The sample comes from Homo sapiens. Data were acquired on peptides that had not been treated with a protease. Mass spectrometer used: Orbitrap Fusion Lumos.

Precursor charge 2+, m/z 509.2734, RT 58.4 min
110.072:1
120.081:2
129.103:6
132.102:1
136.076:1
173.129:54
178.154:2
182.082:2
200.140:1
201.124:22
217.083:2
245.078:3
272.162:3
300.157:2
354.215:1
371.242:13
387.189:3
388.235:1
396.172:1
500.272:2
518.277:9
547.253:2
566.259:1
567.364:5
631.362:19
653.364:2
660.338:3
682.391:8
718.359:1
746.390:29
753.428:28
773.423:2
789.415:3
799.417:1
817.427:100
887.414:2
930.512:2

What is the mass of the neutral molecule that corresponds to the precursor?
Taking the proton mass 1.00728 off the m/z and then multiplying by 2 gives 1016.532 Da.

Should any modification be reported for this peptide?
Yes. To report: oxidation on M6.

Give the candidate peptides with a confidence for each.
1. SLADLM(ox)PRV, probability 0.99

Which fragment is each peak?
173.129  a2
201.124  b2
272.162  b3
300.157  int LAD
354.215  y3-NH3
371.242  y3
387.189  b4
500.272  b5
518.277  y4
567.364  y5-CH4SO
631.362  y5
682.391  y6-CH4SO
746.390  y6
753.428  y7-CH4SO
799.417  y7-H2O
817.427  y7
930.512  y8